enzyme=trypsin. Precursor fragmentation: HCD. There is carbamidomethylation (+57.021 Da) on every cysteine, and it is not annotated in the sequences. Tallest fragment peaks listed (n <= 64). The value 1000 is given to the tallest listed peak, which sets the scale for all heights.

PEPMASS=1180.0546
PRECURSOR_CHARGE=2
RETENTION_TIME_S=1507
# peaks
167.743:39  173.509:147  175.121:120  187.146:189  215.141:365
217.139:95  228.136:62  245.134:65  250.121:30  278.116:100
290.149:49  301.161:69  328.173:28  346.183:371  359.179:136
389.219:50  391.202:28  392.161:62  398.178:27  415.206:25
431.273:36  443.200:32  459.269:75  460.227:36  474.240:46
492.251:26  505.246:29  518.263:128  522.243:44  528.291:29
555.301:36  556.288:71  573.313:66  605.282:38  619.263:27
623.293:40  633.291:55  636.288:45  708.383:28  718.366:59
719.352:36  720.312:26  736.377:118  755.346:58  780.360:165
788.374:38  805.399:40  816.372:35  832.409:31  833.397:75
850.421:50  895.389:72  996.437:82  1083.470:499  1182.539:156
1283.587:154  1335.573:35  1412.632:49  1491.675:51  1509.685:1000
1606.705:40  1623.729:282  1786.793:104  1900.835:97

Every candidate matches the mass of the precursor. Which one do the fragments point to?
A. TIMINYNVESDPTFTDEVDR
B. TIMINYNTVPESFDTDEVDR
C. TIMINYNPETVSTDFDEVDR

Option C.

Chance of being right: 0.99
Ion assignments: 175.121 (y1), 187.146 (a2), 215.141 (b2), 217.139 (internal-IM-CO), 228.136 (internal-IN), 245.134 (internal-IM), 250.121 (internal-NY-CO), 278.116 (internal-NY), 290.149 (y2), 328.173 (b3-H2O), 346.183 (b3), 359.179 (internal-MIN), 389.219 (y3), 391.202 (internal-INY), 392.161 (internal-NYN), 431.273 (a4), 459.269 (b4), 505.246 (internal-INYN), 518.263 (y4), 522.243 (internal-MINY), 555.301 (b5-H2O), 556.288 (b5-NH3), 573.313 (b5), 633.291 (y5), 708.383 (a6), 718.366 (b6-H2O), 719.352 (b6-NH3), 736.377 (b6), 755.346 (y13++), 780.360 (y6), 832.409 (b7-H2O), 833.397 (b7-NH3), 850.421 (b7), 895.389 (y7), 996.437 (y8), 1083.470 (y9), 1182.539 (y10), 1283.587 (y11), 1412.632 (y12), 1491.675 (y13-H2O), 1509.685 (y13), 1606.705 (y14-NH3), 1623.729 (y14), 1786.793 (y15), 1900.835 (y16)